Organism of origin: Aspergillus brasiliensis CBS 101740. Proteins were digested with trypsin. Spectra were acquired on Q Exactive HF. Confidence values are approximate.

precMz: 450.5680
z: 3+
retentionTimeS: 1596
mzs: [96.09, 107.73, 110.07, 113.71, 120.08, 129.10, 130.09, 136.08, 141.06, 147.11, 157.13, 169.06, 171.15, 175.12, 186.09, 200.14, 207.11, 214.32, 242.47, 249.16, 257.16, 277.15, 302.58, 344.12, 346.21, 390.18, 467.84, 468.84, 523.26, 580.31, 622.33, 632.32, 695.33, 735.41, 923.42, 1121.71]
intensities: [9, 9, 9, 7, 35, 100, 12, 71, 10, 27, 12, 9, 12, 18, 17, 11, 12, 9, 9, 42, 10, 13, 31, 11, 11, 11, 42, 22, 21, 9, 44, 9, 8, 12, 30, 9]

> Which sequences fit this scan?
ANLKPMDSFAQK, 0.99

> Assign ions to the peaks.
* 147.11 = y1
* 346.21 = y3
* 580.31 = y5
* 695.33 = y6
* 923.42 = y8
* 186.09 = b2
* 129.10 = y1-H2O
* 130.09 = y1-NH3
* 257.16 = y2-H2O
* 169.06 = b2-NH3
* 344.12 = internal PMD
* 120.08 = immonium F